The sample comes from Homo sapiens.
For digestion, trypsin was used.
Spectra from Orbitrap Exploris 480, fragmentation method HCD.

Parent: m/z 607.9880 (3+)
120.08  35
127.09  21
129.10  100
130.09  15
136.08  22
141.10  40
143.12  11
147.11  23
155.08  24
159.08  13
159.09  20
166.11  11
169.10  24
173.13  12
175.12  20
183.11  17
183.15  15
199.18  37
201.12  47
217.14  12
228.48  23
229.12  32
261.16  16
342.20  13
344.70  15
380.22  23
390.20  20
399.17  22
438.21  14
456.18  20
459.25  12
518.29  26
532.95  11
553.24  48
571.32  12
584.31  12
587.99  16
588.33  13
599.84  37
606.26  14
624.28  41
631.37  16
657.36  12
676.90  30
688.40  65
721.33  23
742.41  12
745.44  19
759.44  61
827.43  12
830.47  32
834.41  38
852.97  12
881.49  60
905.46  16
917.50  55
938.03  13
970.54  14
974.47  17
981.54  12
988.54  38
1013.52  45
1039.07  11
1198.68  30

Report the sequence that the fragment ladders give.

Precursor at m/z 607.9880 and 3+, hence neutral mass 1820.942 Da.

y fragments, read from the C-terminus, starting with one water and one proton (19.018):
y1 147.11: +128.09 = K
y ion 261.16: +114.05 = tentatively N, or G + G
y ion 390.20: +129.04 = E
y ion 518.29: +128.09 = K
y ion 631.37: +113.08 = L/I
y ion 688.40: +57.03 = G
y ion 759.44: +71.04 = A
y ion 830.47: +71.03 = A
y ion 917.50: +87.03 = S
y ion 988.54: +71.04 = A
y ion 1198.68: +210.14 = possibly L/I + P
What is left from the last y ion to MH+: 623.27 = unidentified residues

b series from the N-terminal end, starting value H+ (1.007):
b2 169.10: +168.09 = possibly A + P
b ion 624.28: +455.18 = unidentified residues
b ion 721.33: +97.05 = P
b ion 834.41: +113.08 = L/I
b ion 905.46: +71.05 = A

These singly charged ions give only part of the sequence: (168.09 Da)(455.18 Da)PLASAAGLKE(114.05 Da)K. Each L may be isoleucine.

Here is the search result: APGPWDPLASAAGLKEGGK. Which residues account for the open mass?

AP weighs 168.090, for the gap of 168.09.
GPWD weighs 455.180, for the gap of 455.18.
GG weighs 114.043, for the gap of 114.05.
Calculated mass 1820.942 Da; observed 1820.942 Da.

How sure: high
Assignments: int PG-CO 127.09, y1-H2O 129.10, y1-NH3 130.09, a2 141.10, y1 147.11, int PG 155.08, int AS 159.08, W immonium 159.09, b2 169.10, y3 261.16, y7^2+ 344.70, y8^2+ 380.22, y4 390.20, int PWD 399.17, int PGPW 438.21, int GPWD 456.18, y10^2+ 459.25, y5 518.29, y16^3+ 532.95, int PGPWD 553.24, y18^3+ 584.31, y13^2+ 599.84, b6-H2O 606.26, b6 624.28, y6 631.37, y14^2+ 657.36, y7 688.40, b7 721.33, y8-NH3 742.41, y8 759.44, y17^2+ 827.43, y9 830.47, b8 834.41, b9 905.46, y10 917.50, y11-H2O 970.54, b10-H2O 974.47, y11 988.54, y13 1198.68